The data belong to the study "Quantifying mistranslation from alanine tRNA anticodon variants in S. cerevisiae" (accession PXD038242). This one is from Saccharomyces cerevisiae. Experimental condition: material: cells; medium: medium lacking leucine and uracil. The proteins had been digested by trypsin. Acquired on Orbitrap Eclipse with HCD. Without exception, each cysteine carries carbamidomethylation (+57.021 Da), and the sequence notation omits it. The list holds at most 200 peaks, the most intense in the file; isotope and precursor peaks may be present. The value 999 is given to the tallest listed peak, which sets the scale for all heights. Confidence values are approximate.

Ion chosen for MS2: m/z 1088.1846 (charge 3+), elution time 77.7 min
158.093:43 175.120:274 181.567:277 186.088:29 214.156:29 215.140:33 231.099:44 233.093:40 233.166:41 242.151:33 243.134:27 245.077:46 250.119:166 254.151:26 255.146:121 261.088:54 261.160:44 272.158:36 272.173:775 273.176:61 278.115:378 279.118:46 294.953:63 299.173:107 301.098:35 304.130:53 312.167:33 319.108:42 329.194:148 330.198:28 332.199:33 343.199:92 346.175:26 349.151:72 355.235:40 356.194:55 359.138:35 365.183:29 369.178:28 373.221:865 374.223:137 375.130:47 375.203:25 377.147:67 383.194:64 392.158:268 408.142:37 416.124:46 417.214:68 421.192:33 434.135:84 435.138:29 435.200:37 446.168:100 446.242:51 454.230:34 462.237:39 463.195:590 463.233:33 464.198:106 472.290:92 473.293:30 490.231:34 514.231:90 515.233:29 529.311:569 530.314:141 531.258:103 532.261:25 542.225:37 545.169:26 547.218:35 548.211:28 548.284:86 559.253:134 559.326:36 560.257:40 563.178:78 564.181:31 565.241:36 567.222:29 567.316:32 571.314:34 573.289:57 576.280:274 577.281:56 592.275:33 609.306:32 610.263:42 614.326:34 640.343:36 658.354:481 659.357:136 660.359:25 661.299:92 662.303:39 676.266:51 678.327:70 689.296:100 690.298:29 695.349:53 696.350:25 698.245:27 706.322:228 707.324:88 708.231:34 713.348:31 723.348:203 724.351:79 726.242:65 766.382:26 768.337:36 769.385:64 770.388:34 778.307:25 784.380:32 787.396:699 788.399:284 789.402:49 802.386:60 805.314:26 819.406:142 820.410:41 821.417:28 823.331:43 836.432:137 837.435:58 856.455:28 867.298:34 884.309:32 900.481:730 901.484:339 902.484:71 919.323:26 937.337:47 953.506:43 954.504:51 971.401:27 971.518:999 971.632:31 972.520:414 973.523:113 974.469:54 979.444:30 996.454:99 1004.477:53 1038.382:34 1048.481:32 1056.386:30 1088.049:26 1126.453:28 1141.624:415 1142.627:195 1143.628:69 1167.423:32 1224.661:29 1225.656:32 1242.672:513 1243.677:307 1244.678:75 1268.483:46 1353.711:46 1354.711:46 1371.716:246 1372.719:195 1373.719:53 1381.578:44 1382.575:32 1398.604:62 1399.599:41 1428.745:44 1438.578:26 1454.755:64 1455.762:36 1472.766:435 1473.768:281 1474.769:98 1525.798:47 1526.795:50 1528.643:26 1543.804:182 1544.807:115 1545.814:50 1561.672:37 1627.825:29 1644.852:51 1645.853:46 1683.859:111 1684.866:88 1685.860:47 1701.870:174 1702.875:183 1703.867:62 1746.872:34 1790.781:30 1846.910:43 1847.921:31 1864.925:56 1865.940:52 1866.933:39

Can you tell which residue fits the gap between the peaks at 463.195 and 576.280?
Peak-to-peak difference 113.085; matches leucine or isoleucine (L/I), residue mass 113.084.

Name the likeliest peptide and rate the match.
NYNALFICGTDEYGTATETK(ac)ALEEGVTPR [secure]

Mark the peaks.
158.093 (y(1)-NH3) | 175.120 (y(1)) | 186.088 (internal NA) | 214.156 (internal K(ac)A-CO) | 215.140 (internal LE-CO) | 231.099 (internal TE) | 233.166 (internal LF-CO) | 242.151 (internal K(ac)A) | 243.134 (internal LE) | 245.077 (internal DE) | 250.119 (a(2)) | 255.146 (y(2)-NH3) | 261.088 (b(2)-NH3) | 261.160 (internal LF) | 272.173 (y(2)) | 273.176 (y(2) isotope) | 278.115 (b(2)) | 279.118 (b(2) isotope) | 299.173 (internal NAL) | 301.098 (internal CGT-H2O) | 319.108 (internal CGT) | 332.199 (internal ALF) | 343.199 (internal TK(ac)A) | 349.151 (internal YNA) | 355.235 (internal K(ac)AL) | 356.194 (y(3)-NH3) | 373.221 (y(3)) | 374.223 (y(3) isotope) | 375.130 (b(3)-NH3) | 392.158 (b(3)) | 408.142 (internal DEY) | 421.192 (internal FIC) | 434.135 (internal CGTD) | 435.138 (internal CGTD isotope) | 435.200 (a(4)) | 446.168 (b(4)-NH3) | 446.242 (internal NALF) | 462.237 (internal YNAL) | 463.195 (b(4)) | 464.198 (b(4) isotope) | 472.290 (y(4)) | 473.293 (y(4) isotope) | 529.311 (y(5)) | 530.314 (y(5) isotope) | 548.284 (a(5)) | 559.253 (b(5)-NH3) | 560.257 (b(5)-NH3 isotope) | 571.314 (y(10)^2) | 576.280 (b(5)) | 577.281 (b(5) isotope) | 640.343 (y(6)-H2O) | 658.354 (y(6)) | 659.357 (y(6) isotope) | 660.359 (y(6) 2nd isotope) | 695.349 (a(6)) | 696.350 (a(6) isotope) | 706.322 (b(6)-NH3) | 707.324 (b(6)-NH3 isotope) | 723.348 (b(6)) | 724.351 (b(6) isotope) | 769.385 (y(7)-H2O) | 770.388 (y(7)-H2O isotope) | 787.396 (y(7)) | 788.399 (y(7) isotope) | 789.402 (y(7) 2nd isotope) | 819.406 (b(7)-NH3) | 820.410 (b(7)-NH3 isotope) | 821.417 (b(7)-NH3 2nd isotope) | 836.432 (b(7)) | 837.435 (b(7) isotope) | 900.481 (y(8)) | 901.484 (y(8) isotope) | 902.484 (y(8) 2nd isotope) | 953.506 (y(9)-H2O) | 954.504 (y(9)-H2O isotope) | 971.518 (y(9)) | 972.520 (y(9) isotope) | 973.523 (y(9) 2nd isotope) | 979.444 (b(8)-NH3) | 1141.624 (y(10)) | 1142.627 (y(10) isotope) | 1143.628 (y(10) 2nd isotope) | 1224.661 (y(11)-H2O) | 1225.656 (y(11)-NH3) | 1242.672 (y(11)) | 1243.677 (y(11) isotope) | 1244.678 (y(11) 2nd isotope) | 1353.711 (y(12)-H2O) | 1354.711 (y(12)-H2O isotope) | 1371.716 (y(12)) | 1372.719 (y(12) isotope) | 1373.719 (y(12) 2nd isotope) | 1381.578 (b(12)-NH3) | 1382.575 (b(12)-NH3 isotope) | 1398.604 (b(12)) | 1399.599 (b(12) isotope) | 1454.755 (y(13)-H2O) | 1455.762 (y(13)-H2O isotope) | 1472.766 (y(13)) | 1473.768 (y(13) isotope) | 1474.769 (y(13) 2nd isotope) | 1525.798 (y(14)-H2O) | 1526.795 (y(14)-H2O isotope) | 1543.804 (y(14)) | 1544.807 (y(14) isotope) | 1545.814 (y(14) 2nd isotope) | 1561.672 (b(13)) | 1627.825 (y(15)-NH3) | 1644.852 (y(15)) | 1645.853 (y(15) isotope) | 1683.859 (y(16)-H2O) | 1684.866 (y(16)-H2O isotope) | 1685.860 (y(16)-H2O 2nd isotope) | 1701.870 (y(16)) | 1702.875 (y(16) isotope) | 1703.867 (y(16) 2nd isotope) | 1790.781 (b(16)) | 1846.910 (y(17)-H2O) | 1847.921 (y(17)-H2O isotope) | 1864.925 (y(17)) | 1865.940 (y(17) isotope) | 1866.933 (y(17) 2nd isotope)

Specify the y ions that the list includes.
y1, y2, y3, y4, y5, y6, y7, y8, y9, y10, y11, y12, y13, y14, y15, y16 and y17.